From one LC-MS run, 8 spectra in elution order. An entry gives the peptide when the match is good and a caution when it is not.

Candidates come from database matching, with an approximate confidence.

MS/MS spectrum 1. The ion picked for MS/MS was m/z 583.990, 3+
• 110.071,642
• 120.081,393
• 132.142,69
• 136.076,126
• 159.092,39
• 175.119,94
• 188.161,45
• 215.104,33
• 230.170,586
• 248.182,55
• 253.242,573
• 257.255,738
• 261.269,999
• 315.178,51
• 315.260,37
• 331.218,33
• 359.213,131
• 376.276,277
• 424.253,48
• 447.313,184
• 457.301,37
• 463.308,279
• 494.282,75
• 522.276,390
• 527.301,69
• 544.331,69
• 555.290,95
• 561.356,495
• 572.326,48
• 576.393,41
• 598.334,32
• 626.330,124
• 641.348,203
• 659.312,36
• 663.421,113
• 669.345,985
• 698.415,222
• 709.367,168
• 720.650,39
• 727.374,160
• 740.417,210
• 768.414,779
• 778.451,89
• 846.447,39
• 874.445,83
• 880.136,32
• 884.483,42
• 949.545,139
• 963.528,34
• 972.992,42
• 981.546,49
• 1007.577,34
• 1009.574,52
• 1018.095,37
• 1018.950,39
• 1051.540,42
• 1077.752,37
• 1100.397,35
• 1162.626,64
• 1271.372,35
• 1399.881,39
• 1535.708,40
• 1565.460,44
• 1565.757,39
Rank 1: [TMT6plex]-EYFVPWHNAK[TMT6plex] with an M+1 precursor 99%
Elemental formula: C79[13C]8H123N17[15N]2O19
Intensity explained: 54%
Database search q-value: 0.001
What each peak is:
m/z 110.071: immonium H
m/z 120.081: immonium F
m/z 136.076: immonium Y
m/z 159.092: immonium W
m/z 230.170: intact tag
m/z 331.218: a1
m/z 359.213: b1
m/z 376.276: y1
m/z 447.313: y2
m/z 494.282: a2
m/z 522.276: b2
m/z 544.331: y3-NH3
m/z 561.356: y3
m/z 641.348: a3
m/z 669.345: b3
m/z 698.415: y4
m/z 740.417: a4
m/z 768.414: b4
m/z 981.546: y6
m/z 1051.540: b6

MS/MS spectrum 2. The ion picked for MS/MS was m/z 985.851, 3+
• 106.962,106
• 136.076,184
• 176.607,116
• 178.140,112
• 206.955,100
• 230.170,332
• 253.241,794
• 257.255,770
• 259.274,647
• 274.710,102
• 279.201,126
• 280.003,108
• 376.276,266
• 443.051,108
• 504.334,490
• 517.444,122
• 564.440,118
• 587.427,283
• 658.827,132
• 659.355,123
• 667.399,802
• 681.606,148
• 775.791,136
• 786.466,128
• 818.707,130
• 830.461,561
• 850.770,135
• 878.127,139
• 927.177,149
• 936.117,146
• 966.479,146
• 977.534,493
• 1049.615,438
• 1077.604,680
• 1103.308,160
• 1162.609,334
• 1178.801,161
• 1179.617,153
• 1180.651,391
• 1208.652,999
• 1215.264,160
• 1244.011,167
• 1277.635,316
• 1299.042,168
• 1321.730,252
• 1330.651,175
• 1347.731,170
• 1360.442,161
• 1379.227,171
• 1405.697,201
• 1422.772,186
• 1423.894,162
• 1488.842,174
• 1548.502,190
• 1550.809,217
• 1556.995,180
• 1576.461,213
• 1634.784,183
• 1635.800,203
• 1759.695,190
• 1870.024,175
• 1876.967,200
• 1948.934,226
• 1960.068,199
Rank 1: [TMT6plex]-K[TMT6plex]TAC[Carbamidomethyl]SAMITQGAN[Deamidated]GQFYYQK[TMT6plex] 99%
Elemental formula: C122[13C]12H210N29[15N]3O38S2
Intensity explained: 48%
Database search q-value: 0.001
What each peak is:
m/z 136.076: immonium Y
m/z 230.170: intact tag
m/z 376.276: y1
m/z 504.334: y2
m/z 587.427: b1
m/z 667.399: y3
m/z 830.461: y4
m/z 966.479: y15-H2O²⁺
m/z 977.534: y5
m/z 1049.615: a6
m/z 1077.604: b6
m/z 1162.609: y7
m/z 1180.651: a7
m/z 1208.652: b7
m/z 1277.635: y8
m/z 1321.730: b8
m/z 1405.697: y10
m/z 1422.772: b9
m/z 1634.784: y12
m/z 1635.800: y12 isotope

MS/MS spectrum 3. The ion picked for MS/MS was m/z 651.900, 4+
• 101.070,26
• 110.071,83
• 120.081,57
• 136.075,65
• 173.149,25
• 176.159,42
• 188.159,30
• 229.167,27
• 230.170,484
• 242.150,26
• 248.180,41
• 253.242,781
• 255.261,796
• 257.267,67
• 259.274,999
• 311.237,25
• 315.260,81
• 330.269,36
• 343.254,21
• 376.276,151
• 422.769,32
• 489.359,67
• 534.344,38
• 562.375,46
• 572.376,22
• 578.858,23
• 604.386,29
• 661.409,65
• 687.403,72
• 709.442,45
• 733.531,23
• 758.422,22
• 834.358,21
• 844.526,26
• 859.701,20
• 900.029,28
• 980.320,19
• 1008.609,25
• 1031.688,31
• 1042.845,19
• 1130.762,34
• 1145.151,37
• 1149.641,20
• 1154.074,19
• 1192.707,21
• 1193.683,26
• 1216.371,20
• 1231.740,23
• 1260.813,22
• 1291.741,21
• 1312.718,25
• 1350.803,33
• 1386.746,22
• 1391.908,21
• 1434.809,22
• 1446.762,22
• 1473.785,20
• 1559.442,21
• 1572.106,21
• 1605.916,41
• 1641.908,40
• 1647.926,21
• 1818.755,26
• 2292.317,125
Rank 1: [TMT6plex]-IK[TMT6plex]QQMEQEVANIK[TMT6plex]K[TMT6plex] with an M+1 precursor 80%
What each peak is:
m/z 101.070: immonium Q
m/z 230.170: intact tag
m/z 315.260: a1
m/z 343.254: b1
m/z 376.276: y1
m/z 733.531: y2
m/z 1031.688: y5
m/z 1130.762: y6
m/z 1473.785: b8
m/z 1647.926: y10

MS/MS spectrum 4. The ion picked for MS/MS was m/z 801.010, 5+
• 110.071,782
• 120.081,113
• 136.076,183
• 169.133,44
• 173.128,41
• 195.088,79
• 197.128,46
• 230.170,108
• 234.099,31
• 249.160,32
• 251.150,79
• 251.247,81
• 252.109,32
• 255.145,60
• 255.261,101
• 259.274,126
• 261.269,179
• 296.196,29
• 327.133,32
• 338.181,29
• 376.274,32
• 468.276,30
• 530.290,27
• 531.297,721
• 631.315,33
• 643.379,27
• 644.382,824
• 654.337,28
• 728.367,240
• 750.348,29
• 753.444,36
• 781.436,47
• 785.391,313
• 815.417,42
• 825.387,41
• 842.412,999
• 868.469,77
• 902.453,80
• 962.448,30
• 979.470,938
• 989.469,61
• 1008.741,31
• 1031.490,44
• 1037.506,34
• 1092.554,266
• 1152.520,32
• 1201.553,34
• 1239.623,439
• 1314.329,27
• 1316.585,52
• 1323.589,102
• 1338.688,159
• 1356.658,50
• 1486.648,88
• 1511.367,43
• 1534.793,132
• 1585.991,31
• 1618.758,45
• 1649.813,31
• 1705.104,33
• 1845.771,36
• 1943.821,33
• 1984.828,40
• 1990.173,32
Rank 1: [TMT6plex]-VSDLHSIYYEESGNK[TMT6plex]N[Deamidated]GNPVVFIHGGPGGGTSPR 45%; [TMT6plex]-VSDLHSIYYEESGNK[TMT6plex]NGN[Deamidated]PVVFIHGGPGGGTSPR 30%; [TMT6plex]-VSDLHSIYYEESGN[Deamidated]K[TMT6plex]NGNPVVFIHGGPGGGTSPR 10%
What each peak is for the leading candidate:
m/z 110.071: immonium H
m/z 120.081: immonium F
m/z 136.076: immonium Y
m/z 169.133: PV-CO internal
m/z 195.088: HG internal
m/z 197.128: PV internal
m/z 230.170: intact tag
m/z 251.150: LH internal
m/z 252.109: HGG internal
m/z 255.145: y2-NH3
m/z 296.196: PVV internal
m/z 327.133: YY internal
m/z 338.181: LHS internal
m/z 531.297: b3
m/z 631.315: y7
m/z 644.382: b4
m/z 728.367: y8
m/z 753.444: a5
m/z 781.436: b5
m/z 785.391: y9
m/z 825.387: y10-NH3
m/z 842.412: y10
m/z 868.469: b6
m/z 962.448: y11-NH3
m/z 979.470: y11
m/z 1092.554: y12
m/z 1239.623: y13
m/z 1338.688: y14

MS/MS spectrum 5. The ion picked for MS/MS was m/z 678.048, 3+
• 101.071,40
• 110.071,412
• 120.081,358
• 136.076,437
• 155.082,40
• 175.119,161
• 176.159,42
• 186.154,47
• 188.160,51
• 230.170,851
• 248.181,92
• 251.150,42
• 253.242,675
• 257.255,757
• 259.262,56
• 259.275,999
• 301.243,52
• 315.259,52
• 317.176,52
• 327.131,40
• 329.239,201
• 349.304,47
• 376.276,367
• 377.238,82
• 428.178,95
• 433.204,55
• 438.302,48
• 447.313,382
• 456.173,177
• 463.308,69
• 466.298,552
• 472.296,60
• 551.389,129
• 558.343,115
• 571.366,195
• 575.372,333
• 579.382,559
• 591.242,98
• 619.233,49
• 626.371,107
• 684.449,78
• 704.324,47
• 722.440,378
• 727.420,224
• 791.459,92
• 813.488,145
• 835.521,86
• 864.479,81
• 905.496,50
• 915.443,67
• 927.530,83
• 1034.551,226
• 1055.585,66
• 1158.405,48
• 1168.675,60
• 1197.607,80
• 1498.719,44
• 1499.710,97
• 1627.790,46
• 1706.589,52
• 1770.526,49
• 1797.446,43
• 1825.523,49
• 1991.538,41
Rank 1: [TMT6plex]-VHLPN[Deamidated]GGEYLFQAK[TMT6plex] 95%
Elemental formula: C89[13C]8H148N20[15N]2O25
Intensity explained: 54%
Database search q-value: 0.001
What each peak is:
m/z 101.071: immonium Q
m/z 110.071: immonium H
m/z 120.081: immonium F
m/z 136.076: immonium Y
m/z 230.170: intact tag
m/z 251.150: HL internal
m/z 301.243: a1
m/z 327.131: PN[Deamidated]GG internal
m/z 329.239: b1
m/z 376.276: y1
m/z 438.302: a2
m/z 447.313: y2
m/z 456.173: PN[Deamidated]GGE internal
m/z 466.298: b2
m/z 551.389: a3
m/z 558.343: y3-NH3
m/z 575.372: y3
m/z 579.382: b3
m/z 619.233: PN[Deamidated]GGEY internal
m/z 722.440: y4
m/z 791.459: b5
m/z 835.521: y5
m/z 1034.551: b8
m/z 1197.607: b9

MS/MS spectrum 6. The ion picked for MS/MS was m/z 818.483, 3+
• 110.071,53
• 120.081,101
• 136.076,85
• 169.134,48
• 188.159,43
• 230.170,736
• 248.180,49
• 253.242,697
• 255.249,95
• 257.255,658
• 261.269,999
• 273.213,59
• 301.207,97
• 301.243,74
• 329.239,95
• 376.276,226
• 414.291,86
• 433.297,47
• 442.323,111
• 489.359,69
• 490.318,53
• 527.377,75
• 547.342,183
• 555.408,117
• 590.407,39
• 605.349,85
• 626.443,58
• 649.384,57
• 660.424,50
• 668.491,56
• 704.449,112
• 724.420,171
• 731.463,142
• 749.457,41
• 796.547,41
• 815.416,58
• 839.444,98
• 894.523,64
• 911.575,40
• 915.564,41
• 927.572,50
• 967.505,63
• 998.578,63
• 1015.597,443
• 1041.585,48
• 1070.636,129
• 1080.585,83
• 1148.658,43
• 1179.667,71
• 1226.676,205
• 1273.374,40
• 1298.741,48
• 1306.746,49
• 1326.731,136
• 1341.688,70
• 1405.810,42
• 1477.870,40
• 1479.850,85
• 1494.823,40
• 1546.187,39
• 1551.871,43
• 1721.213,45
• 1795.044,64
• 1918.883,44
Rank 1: [TMT6plex]-ALLVK[TMT6plex]EN[Deamidated]GQFYAIGNK[TMT6plex] 90%
Elemental formula: C105[13C]12H188N23[15N]3O30
Intensity explained: 29%
What each peak is:
m/z 120.081: immonium F
m/z 136.076: immonium Y
m/z 230.170: intact tag
m/z 273.213: a1
m/z 301.207: b1
m/z 376.276: y1
m/z 414.291: b2
m/z 490.318: y2
m/z 527.377: b3
m/z 547.342: y3
m/z 626.443: b4
m/z 660.424: y4
m/z 731.463: y5
m/z 894.523: y6
m/z 1041.585: y7
m/z 1226.676: y9
m/z 1341.688: y10

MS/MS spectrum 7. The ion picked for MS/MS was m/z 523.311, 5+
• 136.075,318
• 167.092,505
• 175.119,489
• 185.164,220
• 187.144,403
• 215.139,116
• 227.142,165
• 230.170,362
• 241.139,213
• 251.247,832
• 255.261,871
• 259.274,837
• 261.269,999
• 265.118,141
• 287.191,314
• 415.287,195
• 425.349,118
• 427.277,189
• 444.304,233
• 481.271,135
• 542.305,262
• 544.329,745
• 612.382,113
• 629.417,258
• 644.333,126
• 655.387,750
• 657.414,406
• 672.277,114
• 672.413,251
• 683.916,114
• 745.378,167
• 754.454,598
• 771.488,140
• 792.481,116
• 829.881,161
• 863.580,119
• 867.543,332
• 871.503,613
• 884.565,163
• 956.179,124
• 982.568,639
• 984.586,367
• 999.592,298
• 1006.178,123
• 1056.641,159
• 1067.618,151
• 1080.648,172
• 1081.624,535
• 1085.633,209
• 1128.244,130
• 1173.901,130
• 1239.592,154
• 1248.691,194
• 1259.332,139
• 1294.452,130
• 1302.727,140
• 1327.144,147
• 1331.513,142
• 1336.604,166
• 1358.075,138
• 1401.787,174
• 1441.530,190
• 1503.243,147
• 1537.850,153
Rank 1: [TMT6plex]-GH[Carbamidomethyl]YTIGK[TMT6plex]EIVDLVLDRIR 45%; [TMT6plex]-GH[Carbamidomethyl]YTIGK[TMT6plex]EIVDLVLDRLR 45%
Mass alone cannot separate the I and L versions.
What each peak is for the leading candidate:
m/z 136.075: immonium Y
m/z 175.119: y1
m/z 230.170: intact tag
m/z 241.139: b2²⁺
m/z 287.191: b1
m/z 427.277: y3-NH3
m/z 444.304: y3
m/z 481.271: b2
m/z 542.305: y4-NH3
m/z 544.329: GK[TMT6plex]E internal
m/z 629.417: TIGK[TMT6plex] internal
m/z 644.333: b3
m/z 655.387: y5-NH3
m/z 657.414: IGK[TMT6plex]E internal
m/z 672.413: y5
m/z 745.378: b4
m/z 754.454: y6-NH3
m/z 771.488: y6
m/z 867.543: y7-NH3
m/z 884.565: y7
m/z 982.568: y8-NH3
m/z 999.592: y8
m/z 1080.648: y9-H2O
m/z 1081.624: y9-NH3
m/z 1401.787: b8

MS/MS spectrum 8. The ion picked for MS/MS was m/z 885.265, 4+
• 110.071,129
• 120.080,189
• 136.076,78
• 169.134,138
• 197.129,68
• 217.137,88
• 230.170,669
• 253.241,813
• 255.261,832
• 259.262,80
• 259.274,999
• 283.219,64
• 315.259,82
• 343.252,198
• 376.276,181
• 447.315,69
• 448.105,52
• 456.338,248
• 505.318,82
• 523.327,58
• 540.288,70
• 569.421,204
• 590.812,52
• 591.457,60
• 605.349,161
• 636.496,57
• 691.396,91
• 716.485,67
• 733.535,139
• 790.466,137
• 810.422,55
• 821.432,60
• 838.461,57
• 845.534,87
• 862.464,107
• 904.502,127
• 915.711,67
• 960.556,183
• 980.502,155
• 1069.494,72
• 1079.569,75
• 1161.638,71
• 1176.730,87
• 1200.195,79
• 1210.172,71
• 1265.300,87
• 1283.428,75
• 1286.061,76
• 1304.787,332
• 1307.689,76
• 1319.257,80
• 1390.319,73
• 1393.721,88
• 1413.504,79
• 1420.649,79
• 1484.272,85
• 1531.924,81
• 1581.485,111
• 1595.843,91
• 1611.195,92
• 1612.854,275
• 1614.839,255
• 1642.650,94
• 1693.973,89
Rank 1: [TMT6plex]-LLLFEN[Deamidated]GEIK[TMT6plex]NEFNIGASLQDK[TMT6plex]K[TMT6plex] 90%
Elemental formula: C150[13C]16H269N33[15N]4O46
Intensity explained: 30%
What each peak is:
m/z 120.080: immonium F
m/z 230.170: intact tag
m/z 315.259: a1
m/z 343.252: b1
m/z 376.276: y1
m/z 456.338: b2
m/z 569.421: b3
m/z 716.485: b4
m/z 733.535: y2
m/z 845.534: b5
m/z 904.502: y12²⁺
m/z 960.556: b6
m/z 1176.730: y6
m/z 1304.787: y8
m/z 1531.924: y10

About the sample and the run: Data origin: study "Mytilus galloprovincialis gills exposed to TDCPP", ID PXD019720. Taxonomy: Mytilus galloprovincialis. Experimental condition: run type: fraction series; material: gills; mixed conditions: control, solvent control (acetone) and TDCPP 10 µg/L at 7 and 28 days; extract: high pH reversed-phase peptide fraction; fraction: fraction 7. Proteins were digested with trypsin. Spectrometer: LTQ Orbitrap Elite.